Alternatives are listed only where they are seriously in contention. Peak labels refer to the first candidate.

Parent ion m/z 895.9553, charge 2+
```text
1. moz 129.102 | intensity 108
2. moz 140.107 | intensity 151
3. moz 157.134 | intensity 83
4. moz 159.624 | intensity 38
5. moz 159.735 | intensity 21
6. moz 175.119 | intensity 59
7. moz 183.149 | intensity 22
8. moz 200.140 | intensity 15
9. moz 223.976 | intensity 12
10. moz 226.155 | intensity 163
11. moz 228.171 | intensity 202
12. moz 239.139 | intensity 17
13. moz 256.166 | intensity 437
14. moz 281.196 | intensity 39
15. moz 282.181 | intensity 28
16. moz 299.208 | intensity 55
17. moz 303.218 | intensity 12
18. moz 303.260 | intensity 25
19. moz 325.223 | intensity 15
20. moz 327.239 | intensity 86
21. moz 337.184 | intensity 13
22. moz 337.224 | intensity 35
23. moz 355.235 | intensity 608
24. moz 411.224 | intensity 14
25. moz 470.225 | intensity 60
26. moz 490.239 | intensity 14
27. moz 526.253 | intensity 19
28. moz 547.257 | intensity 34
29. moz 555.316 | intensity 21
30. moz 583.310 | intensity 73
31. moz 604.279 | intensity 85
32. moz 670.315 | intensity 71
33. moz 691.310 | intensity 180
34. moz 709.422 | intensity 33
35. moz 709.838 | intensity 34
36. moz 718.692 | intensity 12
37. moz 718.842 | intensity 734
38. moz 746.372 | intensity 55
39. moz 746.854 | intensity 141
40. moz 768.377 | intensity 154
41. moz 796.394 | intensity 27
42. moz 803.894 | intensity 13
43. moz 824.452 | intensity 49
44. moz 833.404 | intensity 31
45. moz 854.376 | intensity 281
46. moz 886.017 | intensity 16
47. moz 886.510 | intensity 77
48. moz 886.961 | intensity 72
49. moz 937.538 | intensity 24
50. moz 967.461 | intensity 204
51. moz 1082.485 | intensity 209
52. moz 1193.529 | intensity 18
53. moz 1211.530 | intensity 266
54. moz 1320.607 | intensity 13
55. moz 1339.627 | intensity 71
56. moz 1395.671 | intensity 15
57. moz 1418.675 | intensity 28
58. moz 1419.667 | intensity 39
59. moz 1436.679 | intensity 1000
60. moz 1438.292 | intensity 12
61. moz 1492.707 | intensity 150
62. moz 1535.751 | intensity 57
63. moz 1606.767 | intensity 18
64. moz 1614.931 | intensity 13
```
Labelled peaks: 157.13 = a_1 | 175.12 = y_1 | 226.16 = PK internal | 228.17 = a_2 | 239.14 = b_2-NH3 | 256.17 = b_2 | 325.22 = VPK internal | 327.24 = a_3 | 337.22 = b_3-H2O | 355.24 = b_3 | 470.23 = PKED internal | 490.24 = y_6 | 547.26 = y_7 | 583.31 = PKEDI internal | 604.28 = y_8 | 670.32 = y_14++ | 691.31 = y_9 | 709.42 = b_6 | 709.84 = y_15-H2O++ | 718.84 = y_15++ | 746.37 = PKEDIY internal | 768.38 = y_16++ | 803.89 = y_17++ | 824.45 = b_7 | 854.38 = y_10 | 937.54 = b_8 | 967.46 = y_11 | 1082.49 = y_12 | 1193.53 = y_13-H2O | 1211.53 = y_13 | 1339.63 = y_14 | 1418.68 = y_15-H2O | 1419.67 = y_15-H2O 13C | 1436.68 = y_15 | 1535.75 = y_16
Top hit: K[+56.0262]AVPKEDIYSGGGGGGSR, probability 85%
Modifications: propionylation on K1 | Chemical formula: C76H123N23O27 | Monoisotopic mass: 1789.8959 Da | Precursor mass error: +0.1 ppm | Matched intensity: 82% | Bonds covered: 13 of 17 | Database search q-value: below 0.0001 | Stretches of unproven order: G13-S17

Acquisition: The specimen is from Homo sapiens. Recorded for this sample: strain: U2OS; material: cells (histone gel bands from total extract). The enzyme used for digestion was trypsin. The measurements used Q Exactive HF as the mass spectrometer and HCD for fragmentation.